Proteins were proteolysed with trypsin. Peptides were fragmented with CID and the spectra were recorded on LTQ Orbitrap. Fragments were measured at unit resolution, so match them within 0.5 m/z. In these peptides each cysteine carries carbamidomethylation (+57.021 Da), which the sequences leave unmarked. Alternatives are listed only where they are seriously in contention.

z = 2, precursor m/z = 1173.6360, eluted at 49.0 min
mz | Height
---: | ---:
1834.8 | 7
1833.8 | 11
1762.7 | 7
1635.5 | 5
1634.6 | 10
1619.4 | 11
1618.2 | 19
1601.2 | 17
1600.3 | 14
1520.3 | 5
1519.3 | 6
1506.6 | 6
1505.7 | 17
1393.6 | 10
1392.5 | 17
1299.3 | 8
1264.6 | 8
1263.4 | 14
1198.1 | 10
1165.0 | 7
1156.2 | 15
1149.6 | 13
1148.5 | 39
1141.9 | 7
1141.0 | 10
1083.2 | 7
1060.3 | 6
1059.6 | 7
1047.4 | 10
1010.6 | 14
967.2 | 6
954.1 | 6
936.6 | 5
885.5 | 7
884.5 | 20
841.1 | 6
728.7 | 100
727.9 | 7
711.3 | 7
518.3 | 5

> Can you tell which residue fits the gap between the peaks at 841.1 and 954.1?
The interval measures 113.0 and matches leucine or isoleucine (L/I), residue mass 113.1.

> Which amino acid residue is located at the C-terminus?
Arginine, i.e. R.

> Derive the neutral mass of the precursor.
Taking the proton mass 1.00728 off the m/z and then multiplying by 2 gives 2345.257 Da.

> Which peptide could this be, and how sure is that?
#1 NLVSVAQEIEDTYGVPITNKR, 0.90

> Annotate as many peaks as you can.
518.3 y_4 | 728.7 y_6 | 884.5 y_8 | 1047.4 y_9 | 1148.5 y_10 | 1263.4 y_11 | 1392.5 y_12 | 1505.7 y_13 | 1634.6 y_14 | 1762.7 y_15 | 1833.8 y_16 | 967.2 y_17++ | 1010.6 y_18++ | 841.1 b_8 | 954.1 b_9 | 1083.2 b_10 | 1299.3 b_12 | 1519.3 b_14 | 711.3 y_6-NH3 | 885.5 y_8 13C | 1149.6 y_10 13C | 1264.6 y_11 13C | 1393.6 y_12 13C | 1506.6 y_13 13C | 1520.3 b_14 13C | 1635.5 y_14 13C | 1834.8 y_16 13C

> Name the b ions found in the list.
b8, b9, b10, b12 and b14.

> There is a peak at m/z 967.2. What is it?
The peak at m/z 967.2 is y_17++: the last 17 residues (VAQEIEDTYGVPITNKR), charge 2+.